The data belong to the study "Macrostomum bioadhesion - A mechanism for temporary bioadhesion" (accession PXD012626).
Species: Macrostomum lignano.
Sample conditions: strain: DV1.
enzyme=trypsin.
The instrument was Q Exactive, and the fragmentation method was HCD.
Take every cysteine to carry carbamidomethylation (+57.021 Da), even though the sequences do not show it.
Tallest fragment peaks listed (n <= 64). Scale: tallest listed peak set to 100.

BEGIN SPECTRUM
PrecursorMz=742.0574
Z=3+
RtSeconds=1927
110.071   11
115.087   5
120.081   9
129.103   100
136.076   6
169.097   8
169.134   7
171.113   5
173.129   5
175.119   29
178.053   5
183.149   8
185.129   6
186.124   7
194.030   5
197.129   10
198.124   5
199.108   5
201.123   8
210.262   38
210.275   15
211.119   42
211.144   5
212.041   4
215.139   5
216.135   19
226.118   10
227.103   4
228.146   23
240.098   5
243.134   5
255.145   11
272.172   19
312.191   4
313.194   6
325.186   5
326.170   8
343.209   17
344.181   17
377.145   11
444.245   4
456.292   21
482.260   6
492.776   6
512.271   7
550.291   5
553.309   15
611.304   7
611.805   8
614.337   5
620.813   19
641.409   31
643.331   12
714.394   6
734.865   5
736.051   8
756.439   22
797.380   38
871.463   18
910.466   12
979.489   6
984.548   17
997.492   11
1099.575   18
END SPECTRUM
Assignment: ARPLDEDLSKDIDDGKIAPR - firm, 99%
Chemical formula: C94H158N28O34 | Calculated mass: 2223.1495 Da | Matched intensity: 60% | Order not shown by the fragments: A1-R2, P3-D5, E6-D7, G15-K16
Fragment matches: 175.119 [y1]; 272.172 [y2]; 343.209 [y3]; 456.292 [y4]; 641.409 [y6]; 756.439 [y7]; 871.463 [y8]; 984.548 [y9]; 492.776 [y9(2+)]; 1099.575 [y10]; 550.291 [y10(2+)]; 614.337 [y11(2+)]; 714.394 [y13(2+)]; 228.146 [b2]; 553.309 [b5]; 797.380 [b7]; 910.466 [b8]; 997.492 [b9]; 620.813 [b11(2+)]; 734.865 [b13(2+)]; 255.145 [y2-17]; 211.119 [b2-17]; 979.489 [b9-18]; 611.805 [b11-18(2+)]; 736.051 [precursor-18(3+)]; 169.097 [int(AP)]; 173.129 [int(LS-28)]; 183.149 [int(PL-28)]; 185.129 [int(IA)]; 186.124 [int(GK)]; 198.124 [int(SK-18)]; 201.123 [int(LS)]; 211.144 [int(PL)]; 216.135 [int(SK)]; 326.170 [int(PLD)]; 444.245 [int(DLSK)]